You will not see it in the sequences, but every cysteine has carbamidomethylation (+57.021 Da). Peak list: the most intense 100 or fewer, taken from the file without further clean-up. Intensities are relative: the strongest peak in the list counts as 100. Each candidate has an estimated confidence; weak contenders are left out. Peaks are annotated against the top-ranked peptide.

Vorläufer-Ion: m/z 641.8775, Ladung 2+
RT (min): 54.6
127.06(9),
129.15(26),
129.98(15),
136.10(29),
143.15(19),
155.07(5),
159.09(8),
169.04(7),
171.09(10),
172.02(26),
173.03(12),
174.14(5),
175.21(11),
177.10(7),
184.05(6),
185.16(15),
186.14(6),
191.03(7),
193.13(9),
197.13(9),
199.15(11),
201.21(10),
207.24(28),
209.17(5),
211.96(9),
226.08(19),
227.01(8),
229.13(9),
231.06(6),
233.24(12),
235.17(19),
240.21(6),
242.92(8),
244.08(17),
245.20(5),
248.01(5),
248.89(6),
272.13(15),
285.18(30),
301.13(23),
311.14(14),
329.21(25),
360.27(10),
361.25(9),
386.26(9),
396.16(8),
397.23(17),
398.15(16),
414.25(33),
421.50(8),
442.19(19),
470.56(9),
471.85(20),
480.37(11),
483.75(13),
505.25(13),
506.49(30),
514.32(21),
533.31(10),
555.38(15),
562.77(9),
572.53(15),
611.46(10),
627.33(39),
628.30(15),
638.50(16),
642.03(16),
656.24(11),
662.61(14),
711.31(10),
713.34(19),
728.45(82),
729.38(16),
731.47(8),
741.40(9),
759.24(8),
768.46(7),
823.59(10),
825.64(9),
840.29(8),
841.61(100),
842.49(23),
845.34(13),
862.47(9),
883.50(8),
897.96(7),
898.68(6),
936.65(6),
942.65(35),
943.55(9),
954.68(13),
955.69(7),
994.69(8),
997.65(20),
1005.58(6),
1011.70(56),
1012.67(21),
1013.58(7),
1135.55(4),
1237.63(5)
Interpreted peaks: 514.32 (y4), 627.33 (y5), 728.45 (y6), 841.61 (y7), 421.50 (y7++), 954.68 (y8), 1011.70 (y9), 506.49 (y9++), 272.13 (b3), 329.21 (b4), 442.19 (b5), 555.38 (b6), 656.24 (b7), 883.50 (b9), 129.15 (y1-H2O), 226.08 (y2-H2O), 936.65 (y8-H2O), 155.07 (b2-H2O), 311.14 (b4-H2O), 301.13 (a4), 414.25 (a5), 244.08 (y2 or a3), 628.30 (y5 isotope), 729.38 (y6 isotope), 842.49 (y7 isotope), 955.69 (y8 isotope), 1012.67 (y9 isotope)
Interpretation: N[Deamidated]GVGILTLNRPK
Confidence in the match: almost certain, 98%
Close rivals: none
Chemical formula: C56H99N17O17; Matched intensity: 45%; Backbone bonds with an ion: 7 of 11; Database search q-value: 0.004; From protein: 3-hydroxyisobutyryl-CoA hydrolase (echA9, I7GDU3)

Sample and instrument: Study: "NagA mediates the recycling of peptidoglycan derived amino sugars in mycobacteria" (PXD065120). The origin of the sample is Mycolicibacterium smegmatis. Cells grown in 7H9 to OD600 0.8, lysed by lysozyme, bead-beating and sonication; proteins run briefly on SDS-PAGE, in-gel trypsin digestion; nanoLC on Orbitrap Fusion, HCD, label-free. The sample: material: whole cells; medium: Middlebrook 7H9; time: mid-exponential phase (OD600 0.8); genotype: wild type. Cleaved with trypsin. The data come from Orbitrap Fusion. Fragments were measured at unit resolution, so match them within 0.5 m/z.